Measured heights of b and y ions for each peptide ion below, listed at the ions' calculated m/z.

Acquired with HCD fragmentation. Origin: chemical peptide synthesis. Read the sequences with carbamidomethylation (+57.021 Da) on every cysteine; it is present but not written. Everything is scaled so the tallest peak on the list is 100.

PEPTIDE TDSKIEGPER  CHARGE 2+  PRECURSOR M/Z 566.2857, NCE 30
175.119 <16> y1 | 217.082 <11> b2 | 304.114 <4> b3 | 304.162 <1> y2
350.685 <1> y6²⁺ | 401.214 <3> y3 | 414.732 <11> y7²⁺ | 432.209 <8> b4
458.236 <100> y4 | 458.248 <100> y8²⁺ | 515.762 <9> y9²⁺ | 545.293 <15> b5
587.278 <55> y5 | 674.336 <9> b6 | 700.362 <66> y6 | 828.457 <6> y7
915.489 <11> y8 | 957.452 <2> b9

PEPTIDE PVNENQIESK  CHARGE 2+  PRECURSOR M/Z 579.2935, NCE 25
147.113 <18> y1 | 197.128 <64> b2 | 234.145 <54> y2 | 311.171 <14> b3
363.187 <17> y3 | 440.214 <14> b4 | 476.271 <7> y4 | 530.767 <5> y9²⁺
554.257 <5> b5 | 604.330 <6> y5 | 682.315 <7> b6 | 718.373 <14> y6
795.400 <5> b7 | 847.416 <10> y7 | 924.442 <13> b8 | 961.458 <100> y8
1060.527 <14> y9

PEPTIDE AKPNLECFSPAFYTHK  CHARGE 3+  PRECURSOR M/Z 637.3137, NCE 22
147.113 <2> y1 | 200.139 <30> b2 | 284.172 <1> y2 | 348.179 <2> y5²⁺
385.219 <1> y3 | 407.200 <4> b7²⁺ | 432.224 <54> y7²⁺ | 475.740 <12> y8²⁺
480.734 <4> b8²⁺ | 524.250 <20> b9²⁺ | 548.283 <7> y4 | 549.274 <5> y9²⁺
608.295 <5> b11²⁺ | 629.290 <2> y10²⁺ | 653.362 <2> b6 | 693.811 <2> y11²⁺
695.351 <9> y5 | 750.353 <2> y12²⁺ | 766.388 <8> y6 | 813.392 <7> b7
855.901 <100> y14²⁺ | 863.441 <65> y7 | 882.414 <2> b15²⁺ | 950.473 <11> y8
960.461 <9> b8 | 1047.493 <20> b9 | 1097.542 <2> y9

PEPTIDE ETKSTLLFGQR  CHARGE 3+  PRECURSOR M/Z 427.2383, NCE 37
175.119 <100> y1 | 303.178 <8> y2 | 359.193 <4> b3 | 360.199 <65> y3
461.261 <2> y8²⁺ | 507.267 <93> y4 | 547.272 <5> b5 | 620.352 <22> y5
660.356 <5> b6